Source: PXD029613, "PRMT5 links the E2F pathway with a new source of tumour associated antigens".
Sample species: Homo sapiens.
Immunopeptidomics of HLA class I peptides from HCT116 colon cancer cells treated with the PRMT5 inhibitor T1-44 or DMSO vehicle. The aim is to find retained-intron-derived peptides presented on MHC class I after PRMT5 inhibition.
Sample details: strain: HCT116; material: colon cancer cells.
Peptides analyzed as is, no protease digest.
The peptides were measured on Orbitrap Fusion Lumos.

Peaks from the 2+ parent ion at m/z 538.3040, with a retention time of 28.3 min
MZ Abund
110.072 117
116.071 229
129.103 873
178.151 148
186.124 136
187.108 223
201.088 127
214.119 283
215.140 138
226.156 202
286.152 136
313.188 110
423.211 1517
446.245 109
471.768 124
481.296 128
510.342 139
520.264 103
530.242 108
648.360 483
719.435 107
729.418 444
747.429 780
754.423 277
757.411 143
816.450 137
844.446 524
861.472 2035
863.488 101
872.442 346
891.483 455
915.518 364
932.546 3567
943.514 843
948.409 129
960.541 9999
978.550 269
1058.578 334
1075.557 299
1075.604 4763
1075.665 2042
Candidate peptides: {"REHPKVNVP": 0.99}
PTMs: none | Error: +0.0 ppm | Intensity explained: 80% | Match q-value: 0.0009 | From protein: Nucleobindin-1 (NUCB1, Q02818) | Residues: 214-222 | Precursor neutral mass: 1074.593 Da | Order not shown by the fragments: R1-E2
Fragment matches: 116.071: y1 | 215.140: y2 | 286.152: b2 | 423.211: b3 | 520.264: b4 | 648.360: b5 | 747.429: b6 | 861.472: b7 | 960.541: b8 | 729.418: b6-H2O | 844.446: b7-NH3 | 943.514: b8-NH3 | 471.768: b8-H2O++ | 719.435: a6 | 932.546: a8 | 1075.604: parent | 186.124: int VN-CO | 214.119: int VN | 226.156: int PK | 313.188: int VNV | 110.072: imm. H